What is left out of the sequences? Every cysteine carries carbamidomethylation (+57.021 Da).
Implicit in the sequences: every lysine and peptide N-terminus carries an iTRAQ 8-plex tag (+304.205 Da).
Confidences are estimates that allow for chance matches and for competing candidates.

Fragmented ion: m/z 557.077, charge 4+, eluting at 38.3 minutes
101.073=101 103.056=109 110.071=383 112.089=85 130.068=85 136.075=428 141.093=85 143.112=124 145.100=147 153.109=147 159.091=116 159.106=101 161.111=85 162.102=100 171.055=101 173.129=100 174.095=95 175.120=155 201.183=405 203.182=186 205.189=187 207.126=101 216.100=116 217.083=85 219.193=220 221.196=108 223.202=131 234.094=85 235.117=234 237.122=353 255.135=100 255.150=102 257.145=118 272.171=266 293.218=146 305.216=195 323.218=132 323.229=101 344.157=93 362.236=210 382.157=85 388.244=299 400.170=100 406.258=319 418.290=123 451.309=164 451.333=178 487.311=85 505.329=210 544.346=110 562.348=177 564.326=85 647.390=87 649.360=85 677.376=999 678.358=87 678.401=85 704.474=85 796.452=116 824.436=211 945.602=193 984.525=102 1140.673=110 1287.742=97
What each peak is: 175.120 [y1+ +R] | 272.171 [y2+ +P] | 704.474 [y3+ +K] | 945.602 [y5+ +LQ] | 406.258 [b1+ +T] | 505.329 [b2+ +V] | 562.348 [b3+ +G] | 677.376 [b4+ +D] | 824.436 [b5+ +F] | 255.150 [y2-NH3+] | 487.311 [b2-H2O+] | 544.346 [b3-H2O+] | 796.452 [a5+] | 344.157 [SQQ internal]
Proposed peptide: TVGDFLSQQLQKPR [almost certain, 99%]
Mods: only the fixed ones | Monoisotopic mass: 2224.2789 Da | Explained intensity: 30% | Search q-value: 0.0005 | Source protein: 2'-5' oligoadenylate synthase (OAS3, A0ABI7XW00) | Residues: 1022-1035 | Organism: Felis catus | Measured neutral mass: 2224.279 Da | Stretches of unproven order: L6-Q9, L10-Q11

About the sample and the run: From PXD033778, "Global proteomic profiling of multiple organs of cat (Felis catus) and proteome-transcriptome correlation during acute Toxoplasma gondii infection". The origin of the sample is Felis catus. Recorded for this sample: time: 7 days post-infection. enzyme=trypsin. Analysis was carried out on TripleTOF 5600.